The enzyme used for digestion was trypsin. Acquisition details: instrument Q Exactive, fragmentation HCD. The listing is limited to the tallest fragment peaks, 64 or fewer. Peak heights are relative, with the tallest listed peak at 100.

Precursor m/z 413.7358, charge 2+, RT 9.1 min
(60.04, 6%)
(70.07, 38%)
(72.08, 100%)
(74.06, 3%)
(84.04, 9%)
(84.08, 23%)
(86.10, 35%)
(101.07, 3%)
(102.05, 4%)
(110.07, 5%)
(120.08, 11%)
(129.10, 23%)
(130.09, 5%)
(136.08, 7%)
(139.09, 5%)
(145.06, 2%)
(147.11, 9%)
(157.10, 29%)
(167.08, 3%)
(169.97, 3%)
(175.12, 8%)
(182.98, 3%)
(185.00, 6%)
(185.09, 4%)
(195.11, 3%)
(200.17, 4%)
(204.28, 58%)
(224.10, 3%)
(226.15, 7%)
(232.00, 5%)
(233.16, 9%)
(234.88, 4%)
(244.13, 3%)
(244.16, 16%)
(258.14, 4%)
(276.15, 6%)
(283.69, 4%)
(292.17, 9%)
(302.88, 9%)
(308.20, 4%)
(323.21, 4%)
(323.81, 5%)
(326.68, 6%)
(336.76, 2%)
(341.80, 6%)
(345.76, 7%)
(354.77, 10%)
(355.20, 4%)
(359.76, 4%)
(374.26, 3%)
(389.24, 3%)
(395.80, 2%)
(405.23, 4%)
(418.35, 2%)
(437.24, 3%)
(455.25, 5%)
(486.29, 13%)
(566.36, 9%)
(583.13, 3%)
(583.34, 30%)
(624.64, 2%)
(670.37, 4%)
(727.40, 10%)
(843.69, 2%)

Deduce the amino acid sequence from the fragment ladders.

Precursor (2+) at m/z 413.7358: neutral mass 825.457 Da.

From a start of water plus a proton (19.018), the y ions read from the C-terminal end:
y1 147.11: +128.09 = K
y2 276.15: +129.04 = E
y3 389.24: +113.09 = L/I
y4 486.29: +97.05 = P
y5 583.34: +97.05 = P
y6 670.37: +87.03 = S
y7 727.40: +57.03 = G
What is left from the last y ion to MH+: 99.06 = V

From a start of one proton (1.007), the b ions read from the N-terminal end:
b ion 157.10: +156.09 = a gap that could be R, or G + V
b ion 244.13: +87.03 = S

With a calculated mass of 825.460 Da, VGSPPLEK is the matched peptide. The steps do not tell L from I, so the letters chosen there are not shown by the ladders.

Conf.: confident, 99%
Annotated peaks:
72.08 → Imm-V
70.07 → Imm-P
86.10 → Imm-L/I
583.34 → y5
157.10 → b2
84.08 → Imm-K-NH3
129.10 → a2
486.29 → y4
727.40 → y7
147.11 → y1
292.17 → y5++
84.04 → Imm-E-H2O
60.04 → Imm-S
326.68 → y6-H2O++
276.15 → y2
139.09 → b2-H2O
130.09 → y1-NH3
102.05 → Imm-E
185.09 → internal SP
308.20 → internal PPL
355.20 → y7-H2O++
258.14 → y2-H2O
670.37 → y6
437.24 → internal PPLE
389.24 → y3
195.11 → internal PP
244.13 → b3
167.08 → internal SP-H2O
145.06 → internal GS